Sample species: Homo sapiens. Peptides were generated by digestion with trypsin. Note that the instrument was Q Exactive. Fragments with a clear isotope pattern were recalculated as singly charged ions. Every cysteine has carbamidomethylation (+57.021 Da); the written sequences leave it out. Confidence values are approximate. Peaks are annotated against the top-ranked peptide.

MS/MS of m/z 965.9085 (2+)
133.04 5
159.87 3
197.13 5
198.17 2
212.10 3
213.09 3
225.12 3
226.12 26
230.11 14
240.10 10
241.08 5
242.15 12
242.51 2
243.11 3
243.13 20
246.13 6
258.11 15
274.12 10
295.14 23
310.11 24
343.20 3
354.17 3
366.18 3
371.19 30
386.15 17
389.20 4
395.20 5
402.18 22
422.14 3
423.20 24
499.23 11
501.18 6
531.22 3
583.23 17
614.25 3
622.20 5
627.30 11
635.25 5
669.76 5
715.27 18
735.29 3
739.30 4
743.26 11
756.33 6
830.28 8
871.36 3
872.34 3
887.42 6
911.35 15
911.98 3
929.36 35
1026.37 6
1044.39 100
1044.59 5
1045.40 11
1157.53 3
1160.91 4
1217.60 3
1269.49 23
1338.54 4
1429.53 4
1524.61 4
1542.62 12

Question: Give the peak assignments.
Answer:
ion	m/z
y3	389.20
y7	887.42
b3	310.11
b4	423.20
b5	583.23
b6	743.26
b7	830.28
b8	929.36
b9	1044.39
b11	1269.49
b11(2+)	635.25
b12	1429.53
b12(2+)	715.27
b13	1542.62
y2-H2O	243.13
y3-H2O	371.19
y14-NH3(2+)	871.36
b8-H2O	911.35
b9-H2O	1026.37
b13-H2O	1524.61
a4	395.20
int. PQ	226.12
int. QE-CO	230.11
int. QE-H2O	240.10
int. LQ	242.15
int. IC-CO	246.13
int. QE	258.11
int. IC	274.12
int. PQC	386.15
int. QCL	402.18
int. PQCL	499.23
int. CLQE	531.22
int. PQCLQE	756.33
imm C(cam)	133.04

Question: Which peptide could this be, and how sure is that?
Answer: N(deam)GHICCSVDPQCLQEL (0.98)